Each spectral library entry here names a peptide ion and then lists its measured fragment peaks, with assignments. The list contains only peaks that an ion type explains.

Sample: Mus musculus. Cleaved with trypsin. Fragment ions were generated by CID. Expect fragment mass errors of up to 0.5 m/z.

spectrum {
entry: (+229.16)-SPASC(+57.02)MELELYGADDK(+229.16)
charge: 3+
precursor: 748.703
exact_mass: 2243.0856
317.10 Th / 3 b1
376.05 Th / 7 y1
485.23 Th / 3 b3
491.17 Th / 14 y2
553.32 Th / 16 b8++
606.11 Th / 21 y3
607.12 Th / 10 y3 iso1
617.77 Th / 62 b9++
674.42 Th / 100 b10++
677.11 Th / 21 y4
678.01 Th / 3 y4 iso1
716.13 Th / 7 y5-H2O
717.31 Th / 4 y5-H2O iso1
734.04 Th / 56 y5
735.08 Th / 17 y5 iso1
742.90 Th / 9 precursor-H2O+++
755.65 Th / 15 b11++
784.83 Th / 19 b12++
820.06 Th / 52 b13++
863.31 Th / 5 b6
897.19 Th / 13 y6
898.23 Th / 7 y6 iso1
}
How sure: 0.99

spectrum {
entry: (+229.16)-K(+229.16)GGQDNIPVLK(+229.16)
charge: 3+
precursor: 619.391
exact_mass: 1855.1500
343.17 Th / 6 y4++
376.19 Th / 8 y1
472.69 Th / 34 b5++
489.22 Th / 9 y2
490.11 Th / 2 y2 iso1
529.76 Th / 32 b6++
586.29 Th / 100 b7++
588.38 Th / 4 y3
598.01 Th / 12 y9-H2O++
613.44 Th / 21 precursor-H2O+++
685.40 Th / 71 y4
798.53 Th / 3 y5
912.57 Th / 11 y6
}
How sure: 0.99

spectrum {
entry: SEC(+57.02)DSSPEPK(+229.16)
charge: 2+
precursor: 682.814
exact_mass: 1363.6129
376.23 Th / 2 y1
473.31 Th / 50 y2
474.40 Th / 3 y2 iso1
492.12 Th / 7 b4
561.09 Th / 3 b5-H2O
574.75 Th / 28 y8++
579.04 Th / 10 b5
585.19 Th / 2 y3-NH3
630.37 Th / 32 y9-H2O++
648.10 Th / 26 b6-H2O
649.15 Th / 2 b6-H2O iso1
666.09 Th / 42 b6
673.85 Th / 19 precursor-H2O++
699.33 Th / 100 y4
700.25 Th / 9 y4 iso1
786.35 Th / 15 y5
787.30 Th / 2 y5 iso1
873.36 Th / 6 y6
874.26 Th / 7 b8-H2O
875.35 Th / 1 b8-H2O iso1
892.17 Th / 23 b8
893.28 Th / 2 b8 iso1
}
How sure: 0.99

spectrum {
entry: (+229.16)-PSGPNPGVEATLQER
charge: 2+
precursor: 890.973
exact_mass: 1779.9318
414.12 Th / 31 b2 or y3-H2O
471.21 Th / 27 b3
646.13 Th / 10 y5
682.37 Th / 100 b5
717.26 Th / 48 y6
718.34 Th / 10 y6 iso1
829.33 Th / 15 y7-NH3
836.42 Th / 10 b7
935.40 Th / 14 b8
1064.43 Th / 31 b9
1082.56 Th / 10 y10-NH3
1099.67 Th / 49 y10
1367.67 Th / 15 y13
1606.72 Th / 16 b14
}
How sure: 0.99

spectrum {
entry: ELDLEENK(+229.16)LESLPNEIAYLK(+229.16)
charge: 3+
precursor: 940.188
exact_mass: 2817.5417
376.21 Th / 41 y1
489.32 Th / 38 y2
490.18 Th / 13 y2 iso1
588.87 Th / 68 y8++
600.89 Th / 18 b8++
645.38 Th / 13 y9++
652.25 Th / 68 y3
653.28 Th / 21 y3 iso1
657.57 Th / 18 b9++
722.25 Th / 18 b10++
723.25 Th / 93 y4
724.31 Th / 25 y4 iso1
765.34 Th / 36 b11++
812.77 Th / 44 b12-H2O++
822.03 Th / 61 b12++
836.32 Th / 21 y5
837.29 Th / 13 y5 iso1
870.57 Th / 8 b13++
927.46 Th / 15 b14++
982.84 Th / 14 b15-H2O++
992.43 Th / 23 b15++
1048.80 Th / 39 b16++
1075.07 Th / 30 b17-H2O++
1084.38 Th / 53 b17++
1165.66 Th / 39 b18++
1176.39 Th / 100 y8
1177.40 Th / 71 y8 iso1
1200.39 Th / 11 b8
1222.22 Th / 42 b19++
1376.55 Th / 13 y10
1377.49 Th / 11 y10 iso1
1642.57 Th / 25 b12
}
How sure: 0.99